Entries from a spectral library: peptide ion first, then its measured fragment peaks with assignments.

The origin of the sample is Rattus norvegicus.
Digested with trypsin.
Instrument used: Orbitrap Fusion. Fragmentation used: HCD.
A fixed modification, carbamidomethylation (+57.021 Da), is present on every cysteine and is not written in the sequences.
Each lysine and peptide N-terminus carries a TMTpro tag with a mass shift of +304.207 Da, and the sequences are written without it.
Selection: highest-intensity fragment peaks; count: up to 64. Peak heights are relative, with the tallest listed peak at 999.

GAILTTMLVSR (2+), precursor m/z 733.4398
1310.752;999
1308.748;286
175.119;280 "y1"
1305.737;277
1307.747;257
230.170;236
173.499;224
422.267;214
546.357;206 "b3"
1304.737;200
451.320;173
433.273;167 "b2"
483.255;151
305.214;151 "intact tag"
413.261;146
522.357;116
807.439;112 "y7"
861.537;109 "b6"
371.743;105
659.441;101 "b4"
1292.730;97
362.236;91 "b1"
843.525;90 "b6-H2O"
920.523;87 "y8"
1236.710;83
245.124;81 "y2-NH3"
120.081;77
715.402;76
1266.729;72
1033.606;70 "y9"
276.216;67
348.256;65
404.283;61
742.479;60 "b5-H2O"
1105.657;58 "b8"
1338.748;57
724.435;55 "p-H2O++"
992.575;55 "b7"
1288.717;54
1287.717;53
330.225;53
158.092;51 "y1-NH3"
420.241;51
1104.645;49 "y10"
350.191;48
711.428;48
323.225;47
760.489;47 "b5"
262.151;47 "y2"
974.568;45 "b7-H2O"
706.392;44 "y6"
741.425;44
388.288;44
605.342;43 "y5"
233.180;43
442.274;42
474.303;42 "y4"
562.315;42
376.252;41
405.278;41 "a2"
1161.664;39
136.076;38
232.177;37
737.414;36
Match confidence: high

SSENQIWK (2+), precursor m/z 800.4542
768.388;999
850.423;996 "b5"
637.399;832 "y2"
451.320;757 "y1"
230.170;670
963.506;553 "b6"
305.214;427 "intact tag"
1380.650;427
458.236;342
1375.632;337
175.119;333
722.364;307 "b4"
392.246;294 "b1"
1379.646;293
608.319;274 "b3"
725.370;266
406.262;255
750.483;237 "y3"
233.180;232
822.430;230 "a5"
783.447;230
434.257;226
1378.642;217
1444.781;209
668.420;198
1439.763;190
1102.518;189
1443.773;185
739.390;162
555.336;159
1374.633;158
232.177;151
935.511;150 "a6"
1334.645;147
1149.583;144 "b7"
388.288;134
173.498;127
949.498;125
348.257;121
1442.767;114
1329.628;113
745.386;110
1438.762;108
304.161;108
402.716;108
554.333;105
479.278;100 "b2"
737.346;100
173.502;92
580.326;84 "a3"
1056.514;83
1333.640;81
791.942;77 "p-NH3++"
694.369;74 "a4"
404.283;74
364.251;73 "a1"
691.338;71
1332.637;71
1306.604;71
522.234;69
491.278;66
159.092;66 "imm(W)"
359.167;64
323.225;64
Match confidence: high

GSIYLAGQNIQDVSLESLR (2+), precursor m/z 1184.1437
803.462;999 "y7"
449.268;850 "b2"
725.416;811 "b4"
562.352;746 "b3"
838.500;496 "b5"
175.119;426 "y1"
375.235;412 "y3"
362.236;368 "b1"
534.357;365 "a3"
1459.757;324
909.537;285 "b6"
1530.794;258 "y14 isotope"
230.170;251
697.421;247 "a4"
704.394;229 "y6"
305.214;187 "intact tag"
421.273;182 "a2"
1806.943;181
1643.880;177
1458.754;170 "y13"
1529.793;151 "y14"
1046.548;135 "y9"
233.180;126
918.489;125 "y8"
1274.678;110 "y11 isotope"
504.278;107 "y4"
1176.137;95 "p-NH3++ isotope"
1208.660;94 "b9"
173.498;92
544.342;89 "b3-H2O"
173.129;89 "int(SI-CO)"
1094.616;89 "b8"
966.558;87 "b7"
158.092;84 "y1-NH3"
1159.631;81 "y10"
810.505;80 "a5"
288.203;79 "y2"
617.362;74 "y5"
1273.676;72 "y11"
1642.875;70 "y15"
451.320;70
232.177;69
431.258;67 "b2-H2O"
201.123;65 "int(SI)"
358.208;56 "y3-NH3"
1805.939;52 "y16"
661.876;52
1175.642;52 "p-NH3++"
271.176;52 "y2-NH3"
1565.830;49
300.131;48 "int(GQN)"
173.502;47
983.584;46
1322.747;45 "b10 isotope"
334.241;45 "a1"
330.166;42 "int(SLE)"
244.093;39 "int(QD)"
813.447;37
413.215;36 "int(GQNI)"
200.139;36
1920.025;36
484.252;36 "int(QNIQ)"
1321.742;36 "b10"
136.076;35 "imm(Y)"
Match confidence: high